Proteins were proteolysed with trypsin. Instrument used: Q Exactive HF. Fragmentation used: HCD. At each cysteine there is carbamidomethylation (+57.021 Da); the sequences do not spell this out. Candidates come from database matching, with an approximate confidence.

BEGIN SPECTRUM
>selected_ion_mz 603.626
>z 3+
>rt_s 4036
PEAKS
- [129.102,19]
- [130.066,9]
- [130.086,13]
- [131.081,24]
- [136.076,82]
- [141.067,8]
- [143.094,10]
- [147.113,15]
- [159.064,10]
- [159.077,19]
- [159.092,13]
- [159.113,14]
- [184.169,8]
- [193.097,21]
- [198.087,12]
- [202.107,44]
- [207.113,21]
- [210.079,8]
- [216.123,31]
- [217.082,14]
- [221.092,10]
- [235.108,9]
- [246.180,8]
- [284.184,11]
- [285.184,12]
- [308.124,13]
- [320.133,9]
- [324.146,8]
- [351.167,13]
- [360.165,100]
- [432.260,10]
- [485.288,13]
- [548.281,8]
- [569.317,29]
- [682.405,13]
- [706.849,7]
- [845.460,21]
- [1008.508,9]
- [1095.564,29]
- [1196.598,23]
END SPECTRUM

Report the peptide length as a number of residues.
Length: 15 residues.

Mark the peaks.
  136.076 Y immonium
  569.317 y4
  1095.564 y8
  131.081 a2
  1196.598 y9
  845.460 y6
  207.113 int SF-CO
  193.097 int GY-CO
  159.077 b2
  129.102 y1-H2O
  147.113 y1
  308.124 int SGY
  682.405 y5
  159.092 W immonium
  130.086 y1-NH3
  198.087 b3-H2O
  432.260 y3
  221.092 int GY
  235.108 int SF
  246.180 y2
  324.146 int HW
  141.067 b2-H2O
  548.281 y8++
  706.849 y11-H2O++

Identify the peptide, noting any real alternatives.
1) ASGYSFTSYYIHWVK [99%]

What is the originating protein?
Immunoglobulin heavy variable 1-66 (Ighv1-66, A0A075B5X5), residues 43 to 57.

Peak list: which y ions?
y1, y2, y3, y4, y5, y6, y8 and y9.

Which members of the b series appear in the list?
b2.

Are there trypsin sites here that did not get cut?
There are none.